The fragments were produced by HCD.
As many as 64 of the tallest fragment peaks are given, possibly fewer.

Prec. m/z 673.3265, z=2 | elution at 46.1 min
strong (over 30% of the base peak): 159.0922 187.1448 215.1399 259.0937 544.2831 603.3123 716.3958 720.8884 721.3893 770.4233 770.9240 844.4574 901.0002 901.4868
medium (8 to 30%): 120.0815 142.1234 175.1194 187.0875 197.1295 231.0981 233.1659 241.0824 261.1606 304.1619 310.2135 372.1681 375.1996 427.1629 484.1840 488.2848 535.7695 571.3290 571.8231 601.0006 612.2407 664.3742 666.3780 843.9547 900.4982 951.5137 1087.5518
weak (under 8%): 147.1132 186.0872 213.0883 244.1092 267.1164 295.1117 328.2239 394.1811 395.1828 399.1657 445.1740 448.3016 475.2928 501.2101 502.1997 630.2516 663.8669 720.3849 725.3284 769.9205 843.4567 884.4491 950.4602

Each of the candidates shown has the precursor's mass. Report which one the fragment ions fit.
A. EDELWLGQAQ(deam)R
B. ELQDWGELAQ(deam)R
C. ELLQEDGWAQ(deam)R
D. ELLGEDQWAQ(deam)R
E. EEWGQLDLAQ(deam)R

E = EEWGQLDLAQ(deam)R.

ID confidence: firm
Assignments:
159.0922 → immonium W
175.1194 → y1
186.0872 → int(GQ)
231.0981 → a2
241.0824 → b2-H2O
244.1092 → int(WG)
259.0937 → b2
304.1619 → y2
372.1681 → int(WGQ)
375.1996 → y3
427.1629 → b3-H2O
445.1740 → b3
484.1840 → b4-H2O
488.2848 → y4
501.2101 → int(EWGQ)
502.1997 → b4
535.7695 → y9-NH3++
544.2831 → y9++
603.3123 → y5
612.2407 → b5-H2O
630.2516 → b5
716.3958 → y6
725.3284 → b6-H2O
844.4574 → y7
884.4491 → y8-NH3
901.4868 → y8
1087.5518 → y9